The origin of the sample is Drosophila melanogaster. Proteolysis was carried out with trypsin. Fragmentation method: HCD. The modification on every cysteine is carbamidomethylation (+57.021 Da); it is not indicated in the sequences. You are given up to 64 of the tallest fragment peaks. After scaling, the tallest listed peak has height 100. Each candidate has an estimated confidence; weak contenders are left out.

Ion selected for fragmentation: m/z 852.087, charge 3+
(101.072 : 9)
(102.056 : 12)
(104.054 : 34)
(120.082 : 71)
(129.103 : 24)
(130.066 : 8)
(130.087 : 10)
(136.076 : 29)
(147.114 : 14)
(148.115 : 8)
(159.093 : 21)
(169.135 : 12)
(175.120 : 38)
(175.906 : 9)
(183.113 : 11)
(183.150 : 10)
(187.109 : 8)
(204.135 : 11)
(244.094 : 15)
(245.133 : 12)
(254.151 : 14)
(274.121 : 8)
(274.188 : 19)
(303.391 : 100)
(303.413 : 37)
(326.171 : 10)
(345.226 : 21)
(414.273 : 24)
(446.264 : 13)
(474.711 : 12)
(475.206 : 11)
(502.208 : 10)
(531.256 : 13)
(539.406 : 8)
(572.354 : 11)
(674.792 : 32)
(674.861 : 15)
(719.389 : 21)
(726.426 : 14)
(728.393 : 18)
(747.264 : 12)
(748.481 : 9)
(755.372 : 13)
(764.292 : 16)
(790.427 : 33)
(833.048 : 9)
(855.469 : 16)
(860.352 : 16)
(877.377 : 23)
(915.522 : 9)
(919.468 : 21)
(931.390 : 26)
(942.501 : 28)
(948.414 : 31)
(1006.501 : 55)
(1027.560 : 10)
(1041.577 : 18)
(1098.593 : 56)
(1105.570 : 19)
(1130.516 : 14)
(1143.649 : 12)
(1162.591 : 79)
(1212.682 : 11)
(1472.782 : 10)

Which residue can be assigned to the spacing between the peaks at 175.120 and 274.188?
Peak-to-peak difference 99.068; matches valine (V), residue mass 99.068.

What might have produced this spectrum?
* LCNNMMLAISMIGVSEAM(ox)NLAVR, probability 0.99

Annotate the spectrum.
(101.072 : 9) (?)
(102.056 : 12) (imm(E))
(104.054 : 34) (imm(M))
(120.082 : 71) (?)
(129.103 : 24) (?)
(130.066 : 8) (?)
(130.087 : 10) (?)
(136.076 : 29) (?)
(147.114 : 14) (?)
(148.115 : 8) (?)
(159.093 : 21) (?)
(169.135 : 12) (?)
(175.120 : 38) (y1+)
(175.906 : 9) (?)
(183.113 : 11) (?)
(183.150 : 10) (?)
(187.109 : 8) (?)
(204.135 : 11) (?)
(244.094 : 15) (?)
(245.133 : 12) (?)
(254.151 : 14) (?)
(274.121 : 8) (b2+)
(274.188 : 19) (y2+)
(303.391 : 100) (?)
(303.413 : 37) (?)
(326.171 : 10) (?)
(345.226 : 21) (y3+)
(414.273 : 24) (?)
(446.264 : 13) (?)
(474.711 : 12) (?)
(475.206 : 11) (?)
(502.208 : 10) (b4+)
(531.256 : 13) (?)
(539.406 : 8) (?)
(572.354 : 11) (y5+)
(674.792 : 32) (?)
(674.861 : 15) (?)
(719.389 : 21) (y6+)
(726.426 : 14) (y7-CH4SO+)
(728.393 : 18) (?)
(747.264 : 12) (b6-NH3+)
(748.481 : 9) (?)
(755.372 : 13) (?)
(764.292 : 16) (b6+)
(790.427 : 33) (y7+)
(833.048 : 9) (?)
(855.469 : 16) (y8-CH4SO+)
(860.352 : 16) (b7-NH3+)
(877.377 : 23) (b7+)
(915.522 : 9) (?)
(919.468 : 21) (y8+)
(931.390 : 26) (b8-NH3+)
(942.501 : 28) (y9-CH4SO+)
(948.414 : 31) (b8+)
(1006.501 : 55) (y9+)
(1027.560 : 10) (?)
(1041.577 : 18) (y10-CH4SO+)
(1098.593 : 56) (y11-CH4SO+)
(1105.570 : 19) (y10+)
(1130.516 : 14) (b10-H2O+)
(1143.649 : 12) (?)
(1162.591 : 79) (y11+)
(1212.682 : 11) (?)
(1472.782 : 10) (?)